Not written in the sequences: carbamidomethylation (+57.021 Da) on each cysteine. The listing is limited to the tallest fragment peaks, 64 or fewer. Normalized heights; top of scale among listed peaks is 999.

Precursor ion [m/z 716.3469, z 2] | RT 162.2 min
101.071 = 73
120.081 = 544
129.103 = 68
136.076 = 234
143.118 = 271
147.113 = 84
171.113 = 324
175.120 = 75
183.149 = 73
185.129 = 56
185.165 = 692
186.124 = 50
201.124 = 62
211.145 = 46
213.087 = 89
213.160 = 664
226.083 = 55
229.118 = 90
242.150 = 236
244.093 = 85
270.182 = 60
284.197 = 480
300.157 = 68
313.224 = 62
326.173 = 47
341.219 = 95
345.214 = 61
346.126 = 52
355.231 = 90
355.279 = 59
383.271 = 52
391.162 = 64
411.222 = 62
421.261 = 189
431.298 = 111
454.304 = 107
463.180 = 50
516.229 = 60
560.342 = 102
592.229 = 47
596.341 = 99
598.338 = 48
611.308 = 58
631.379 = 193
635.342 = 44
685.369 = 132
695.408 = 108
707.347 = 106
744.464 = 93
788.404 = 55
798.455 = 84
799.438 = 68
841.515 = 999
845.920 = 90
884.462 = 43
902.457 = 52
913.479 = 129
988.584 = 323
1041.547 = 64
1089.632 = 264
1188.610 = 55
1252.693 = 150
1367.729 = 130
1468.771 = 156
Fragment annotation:
101.07 a1
120.08 imm(F)
136.08 imm(Y)
175.12 y1
226.08 b2-H2O
244.09 b2
391.16 b3
598.34 y4
685.37 y5
707.35 precursor-H2O++
798.46 y6
913.48 y7
1041.55 y8
1188.61 y9
First choice: QDFQDISYFLR, high
Mods: none
Chemical formula: C66H94N16O20
Theoretical neutral mass: 1430.6830 Da
Intensity explained: 19%
Bond coverage: 7 of 10
Stretches of unproven order: Q1-D2, Y8-L10

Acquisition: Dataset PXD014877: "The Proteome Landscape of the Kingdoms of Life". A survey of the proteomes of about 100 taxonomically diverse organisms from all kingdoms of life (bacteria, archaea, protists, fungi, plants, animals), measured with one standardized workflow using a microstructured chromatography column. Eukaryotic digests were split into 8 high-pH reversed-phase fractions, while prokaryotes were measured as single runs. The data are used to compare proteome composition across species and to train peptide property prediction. The sample: organism: Gallus gallus; fraction: high-pH fraction 7. Digestion: trypsin. Instrument = Q Exactive; fragmentation = HCD.